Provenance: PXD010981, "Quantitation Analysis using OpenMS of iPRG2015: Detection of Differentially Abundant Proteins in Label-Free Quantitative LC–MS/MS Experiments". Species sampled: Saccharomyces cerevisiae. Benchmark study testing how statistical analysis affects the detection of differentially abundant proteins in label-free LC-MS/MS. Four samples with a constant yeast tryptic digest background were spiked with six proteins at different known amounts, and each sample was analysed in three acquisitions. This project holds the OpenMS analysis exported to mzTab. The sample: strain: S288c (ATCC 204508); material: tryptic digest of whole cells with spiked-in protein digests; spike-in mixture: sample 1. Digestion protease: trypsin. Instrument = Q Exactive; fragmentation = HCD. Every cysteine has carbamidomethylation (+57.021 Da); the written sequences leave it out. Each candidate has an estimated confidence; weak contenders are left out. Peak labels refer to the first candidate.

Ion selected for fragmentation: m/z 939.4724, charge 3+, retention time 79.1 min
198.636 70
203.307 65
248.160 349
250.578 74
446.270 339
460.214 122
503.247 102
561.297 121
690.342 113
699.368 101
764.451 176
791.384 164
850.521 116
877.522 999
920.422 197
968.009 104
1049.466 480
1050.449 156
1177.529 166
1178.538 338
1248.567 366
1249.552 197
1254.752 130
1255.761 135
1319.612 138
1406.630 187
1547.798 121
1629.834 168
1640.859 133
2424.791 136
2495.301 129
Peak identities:
- 446.270: y4
- 561.297: y5 +D
- 690.342: y6 +E
- 791.384: y7 +T
- 920.422: y8 +E
- 1049.466: y9 +E
- 1177.529: y10 +Q
- 1248.567: y11 +A
- 1319.612: y12 +A
- 1406.630: y13 +S
- 764.451: b7
- 877.522: b8 +L
Candidate peptides: {"VSPRPNLLPTTSFSAAQEETEDSALR": 0.90}
Modified residues: none | Chemical formula: C120H194N34O44 | Share of listed intensity explained: 56% | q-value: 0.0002 | From protein: Lysophospholipase NTE1 (NTE1, Q04958) | Protein positions: 669-694 | Species: Saccharomyces cerevisiae | Precursor neutral mass: 2815.395 Da | Order taken from the database: V1-L7, P9-F13, S23-R26